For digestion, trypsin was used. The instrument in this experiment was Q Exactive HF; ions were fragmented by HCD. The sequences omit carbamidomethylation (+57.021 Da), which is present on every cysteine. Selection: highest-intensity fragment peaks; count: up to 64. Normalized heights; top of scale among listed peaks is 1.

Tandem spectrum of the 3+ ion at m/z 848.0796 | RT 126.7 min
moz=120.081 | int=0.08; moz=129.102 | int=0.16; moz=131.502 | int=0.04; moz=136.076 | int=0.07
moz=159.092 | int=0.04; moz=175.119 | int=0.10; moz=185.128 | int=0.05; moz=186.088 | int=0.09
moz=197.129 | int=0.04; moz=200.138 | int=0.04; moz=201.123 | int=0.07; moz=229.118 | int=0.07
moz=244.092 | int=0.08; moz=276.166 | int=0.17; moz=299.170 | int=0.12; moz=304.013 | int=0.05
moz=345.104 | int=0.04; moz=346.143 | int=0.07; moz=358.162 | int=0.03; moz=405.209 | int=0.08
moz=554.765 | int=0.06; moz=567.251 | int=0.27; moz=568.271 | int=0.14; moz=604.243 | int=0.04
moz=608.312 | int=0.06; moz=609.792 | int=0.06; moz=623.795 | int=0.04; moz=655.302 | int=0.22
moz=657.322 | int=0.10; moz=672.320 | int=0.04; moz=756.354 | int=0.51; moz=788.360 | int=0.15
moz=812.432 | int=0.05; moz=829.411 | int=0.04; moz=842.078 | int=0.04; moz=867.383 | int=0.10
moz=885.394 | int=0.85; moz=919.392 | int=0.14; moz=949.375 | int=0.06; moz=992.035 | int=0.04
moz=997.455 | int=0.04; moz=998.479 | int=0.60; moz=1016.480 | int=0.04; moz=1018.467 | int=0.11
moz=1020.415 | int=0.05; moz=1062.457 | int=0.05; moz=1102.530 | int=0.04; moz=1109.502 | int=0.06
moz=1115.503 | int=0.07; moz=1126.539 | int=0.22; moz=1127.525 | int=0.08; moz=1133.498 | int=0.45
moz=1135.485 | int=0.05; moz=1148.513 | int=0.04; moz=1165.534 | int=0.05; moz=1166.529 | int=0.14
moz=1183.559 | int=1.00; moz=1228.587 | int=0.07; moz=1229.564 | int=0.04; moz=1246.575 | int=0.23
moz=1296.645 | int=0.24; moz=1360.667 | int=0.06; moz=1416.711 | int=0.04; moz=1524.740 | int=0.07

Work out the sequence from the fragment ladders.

Precursor at m/z 848.0796 and 3+, hence neutral mass 2541.217 Da.

Start at 19.018 (water plus a proton) and follow the y series from the C-terminus:
y1 175.119: +156.101 = R
y2 276.166: +101.047 = T
y3 405.209: +129.043 = E
y4 568.271: +163.062 = Y
y5 655.302: +87.031 = S
y6 756.354: +101.052 = T
y7 885.394: +129.040 = E
y8 998.479: +113.085 = L/I
y9 1126.539: +128.060 = Q
y10 1183.559: +57.020 = G
y11 1296.645: +113.086 = L/I
y13 1524.740: +228.095 = possibly D + L/I, or E + V, or M + P, or N + N (order not shown)
Difference between MH+ and the last y ion: 1017.48 = residues left unassigned

b series, read from the N-terminus, beginning at a proton (1.007):
b2 185.128: +184.121 = possibly A + L/I (order not shown)
b? 657.322: +472.194 = residues left unassigned
b? 788.360: +131.038 = M
b? 919.392: +131.032 = M
b? 1018.467: +99.075 = V
b? 1133.498: +115.031 = D
b? 1246.575: +113.077 = L/I

From these steps alone: [184.121][472.194]MMVDLLGQLETSYETR. Any L could be I.

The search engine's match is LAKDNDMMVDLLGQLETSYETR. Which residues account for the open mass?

184.121 Da is LA, whose residues add up to 184.121.
472.194 Da is KDND, whose residues add up to 472.192.
Whole peptide: calculated 2541.209 Da, measured 2541.217.

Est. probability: 99%
Labelled peaks:
136.076,imm Y
175.119,y1
185.128,b2
186.088,internal GQ
200.138,internal AK
201.123,internal DL-CO
229.118,internal DL
276.166,y2
299.170,internal LGQ
345.104,internal DND
346.143,internal MVD
405.209,y3
554.765,y9-H2O++
567.251,b10++
568.271,y4
623.795,b11++
655.302,y5
657.322,b6
756.354,y6
788.360,b7
829.411,b15++
842.078,prec-H2O+++
867.383,y7-H2O
885.394,y7
919.392,b8
998.479,y8
1018.467,b9
1109.502,y9-NH3
1115.503,y19++
1126.539,y9
1133.498,b10
1165.534,y10-H2O
1166.529,y10-NH3
1183.559,y10
1229.564,b11-NH3
1246.575,b11
1296.645,y11
1524.740,y13